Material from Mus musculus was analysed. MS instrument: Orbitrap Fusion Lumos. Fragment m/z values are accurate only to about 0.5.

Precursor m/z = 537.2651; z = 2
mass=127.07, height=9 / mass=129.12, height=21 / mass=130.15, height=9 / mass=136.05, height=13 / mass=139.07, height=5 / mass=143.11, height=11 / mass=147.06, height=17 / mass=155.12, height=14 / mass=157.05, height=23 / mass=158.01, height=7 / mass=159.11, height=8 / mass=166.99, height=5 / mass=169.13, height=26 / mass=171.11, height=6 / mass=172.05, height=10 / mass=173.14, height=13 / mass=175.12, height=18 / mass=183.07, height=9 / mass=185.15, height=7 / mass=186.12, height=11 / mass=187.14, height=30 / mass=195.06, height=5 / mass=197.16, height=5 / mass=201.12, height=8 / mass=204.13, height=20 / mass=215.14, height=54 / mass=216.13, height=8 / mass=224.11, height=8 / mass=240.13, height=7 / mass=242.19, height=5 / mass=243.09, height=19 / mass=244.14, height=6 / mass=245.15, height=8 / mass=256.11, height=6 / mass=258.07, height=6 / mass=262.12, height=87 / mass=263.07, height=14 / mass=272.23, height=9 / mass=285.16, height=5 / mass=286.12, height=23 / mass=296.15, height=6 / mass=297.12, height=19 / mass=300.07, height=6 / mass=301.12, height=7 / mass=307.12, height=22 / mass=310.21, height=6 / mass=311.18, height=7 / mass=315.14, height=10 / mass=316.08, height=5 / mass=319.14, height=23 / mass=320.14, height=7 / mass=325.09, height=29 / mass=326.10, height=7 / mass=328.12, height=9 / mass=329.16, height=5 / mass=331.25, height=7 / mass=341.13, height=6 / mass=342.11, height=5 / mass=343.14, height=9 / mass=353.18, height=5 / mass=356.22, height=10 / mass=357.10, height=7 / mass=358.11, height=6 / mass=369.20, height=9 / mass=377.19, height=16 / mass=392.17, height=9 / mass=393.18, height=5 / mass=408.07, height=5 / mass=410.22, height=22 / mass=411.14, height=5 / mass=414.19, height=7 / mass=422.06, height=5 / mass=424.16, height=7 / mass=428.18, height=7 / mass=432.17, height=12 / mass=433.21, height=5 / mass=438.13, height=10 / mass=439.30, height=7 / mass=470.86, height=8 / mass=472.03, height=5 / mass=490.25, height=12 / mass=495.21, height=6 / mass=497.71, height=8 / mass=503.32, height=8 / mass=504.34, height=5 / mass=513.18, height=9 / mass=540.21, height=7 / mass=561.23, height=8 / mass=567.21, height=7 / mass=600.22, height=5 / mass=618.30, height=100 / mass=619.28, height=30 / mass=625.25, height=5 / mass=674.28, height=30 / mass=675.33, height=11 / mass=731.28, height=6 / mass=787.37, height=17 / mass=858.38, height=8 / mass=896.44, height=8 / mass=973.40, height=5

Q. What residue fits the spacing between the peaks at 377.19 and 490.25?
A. The match is leucine or isoleucine (L/I): gap 113.06, residue mass 113.08.

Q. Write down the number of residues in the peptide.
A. 11 amino acid residues.

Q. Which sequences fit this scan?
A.
* [-18.0106]-EGSSIGAIDSR (confidence 0.99)

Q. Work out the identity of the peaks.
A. 618.30 -> y6 | 262.12 -> y2 | 619.28 -> y6 iso1 | 325.09 -> b4-H2O | 169.13 -> b2 | 157.05 -> y1-H2O | 175.12 -> y1 | 377.19 -> y3 | 490.25 -> y4 | 438.13 -> b5-H2O | 315.14 -> a4 | 343.14 -> b4 | 513.18 -> b6 | 561.23 -> y5 | 245.15 -> y2-NH3 | 428.18 -> a5 | 495.21 -> b6-H2O | 256.11 -> b3 | 600.22 -> y6-H2O

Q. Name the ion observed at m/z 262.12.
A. What appears at m/z 262.12 is y2, namely the last 2 residues (SR), charge 1+.